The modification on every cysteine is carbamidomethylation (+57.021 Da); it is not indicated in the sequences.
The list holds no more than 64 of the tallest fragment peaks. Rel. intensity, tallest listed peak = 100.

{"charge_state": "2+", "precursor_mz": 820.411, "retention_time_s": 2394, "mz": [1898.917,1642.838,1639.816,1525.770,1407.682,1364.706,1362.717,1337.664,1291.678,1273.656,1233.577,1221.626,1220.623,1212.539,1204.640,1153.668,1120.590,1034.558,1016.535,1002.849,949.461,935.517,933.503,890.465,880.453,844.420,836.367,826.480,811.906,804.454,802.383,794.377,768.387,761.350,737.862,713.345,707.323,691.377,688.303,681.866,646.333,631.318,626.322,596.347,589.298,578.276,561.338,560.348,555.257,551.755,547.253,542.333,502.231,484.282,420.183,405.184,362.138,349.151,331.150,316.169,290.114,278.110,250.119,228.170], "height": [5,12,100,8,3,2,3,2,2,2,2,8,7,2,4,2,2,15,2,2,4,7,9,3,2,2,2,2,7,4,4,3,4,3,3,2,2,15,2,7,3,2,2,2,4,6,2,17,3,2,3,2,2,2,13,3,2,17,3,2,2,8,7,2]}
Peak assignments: y5 at 560.348, y6 +M at 691.377, y7 +L at 804.454, y8 +E at 933.503, y9 +T at 1034.558, y10 +W at 1220.623, y11 +A at 1291.678, y11²⁺ at 646.333, y12 +A at 1362.717, y12²⁺ at 681.866, y13 +Y at 1525.770, b2 +NY at 278.110, b3 +A at 349.151, b4 +A at 420.183, b6 +WT at 707.323, b7 +E at 836.367, y9-H2O at 1016.535, y11-H2O at 1273.656, a2 at 250.119, precursor-NH3²⁺ at 811.906, precursor at 1639.816, y10 isotope at 1221.626
Possible peptides:
1. NYAAWTELMN(deam)GLKK [0.90]
Molecular formula: C74H114N18O22S
Explained intensity: 67%
Cleavages seen: 9 of 13
Protein match: SSD domain-containing protein (SAMN05444388_111102, A0A1M5TET7)
Protein positions: 90-103
Protein's organism: Flavobacterium johnsoniae
Order not fixed by the main ion series: N10-K14

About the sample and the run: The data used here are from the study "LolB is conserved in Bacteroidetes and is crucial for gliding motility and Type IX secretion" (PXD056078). The biological source of the sample is Flavobacterium johnsoniae. Proteins were proteolysed with trypsin. Spectra from timsTOF Pro.